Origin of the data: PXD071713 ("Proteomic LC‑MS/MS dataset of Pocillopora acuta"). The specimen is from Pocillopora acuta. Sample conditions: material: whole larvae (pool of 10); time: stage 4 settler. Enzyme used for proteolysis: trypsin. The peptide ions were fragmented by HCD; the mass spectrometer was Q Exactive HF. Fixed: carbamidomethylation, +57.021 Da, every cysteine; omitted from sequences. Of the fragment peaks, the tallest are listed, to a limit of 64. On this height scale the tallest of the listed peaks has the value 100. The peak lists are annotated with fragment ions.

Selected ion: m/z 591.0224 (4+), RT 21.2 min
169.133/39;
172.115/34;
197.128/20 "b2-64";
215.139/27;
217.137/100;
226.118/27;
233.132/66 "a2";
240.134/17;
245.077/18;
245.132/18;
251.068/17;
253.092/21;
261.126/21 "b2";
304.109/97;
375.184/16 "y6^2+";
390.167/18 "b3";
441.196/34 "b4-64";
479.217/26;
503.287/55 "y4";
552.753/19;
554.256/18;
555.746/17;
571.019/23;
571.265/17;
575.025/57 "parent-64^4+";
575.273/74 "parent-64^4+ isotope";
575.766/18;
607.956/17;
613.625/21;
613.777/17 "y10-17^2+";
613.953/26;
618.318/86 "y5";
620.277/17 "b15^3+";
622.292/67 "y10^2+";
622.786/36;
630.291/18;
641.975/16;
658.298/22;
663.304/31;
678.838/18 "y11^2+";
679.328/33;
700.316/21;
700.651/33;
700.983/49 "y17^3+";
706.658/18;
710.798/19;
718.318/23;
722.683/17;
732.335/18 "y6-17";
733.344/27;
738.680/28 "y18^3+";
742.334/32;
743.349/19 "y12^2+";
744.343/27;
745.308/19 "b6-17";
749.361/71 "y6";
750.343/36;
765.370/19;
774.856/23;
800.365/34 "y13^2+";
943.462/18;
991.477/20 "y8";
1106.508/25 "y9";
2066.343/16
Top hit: M[+15.9949]LEDEKNEIHDELMDNNKK, probability 0.99
Elemental formula: C96H157N27O38S2 | Mass error: -0.8 ppm | Intensity explained: 43% | Source protein: Uncharacterized protein (pdam_00001018, A0A3M6T619) | Location: 597-615 | Observed mass: 2360.060 Da | Order not shown by the fragments: D4-K6, E12-L13, N16-K19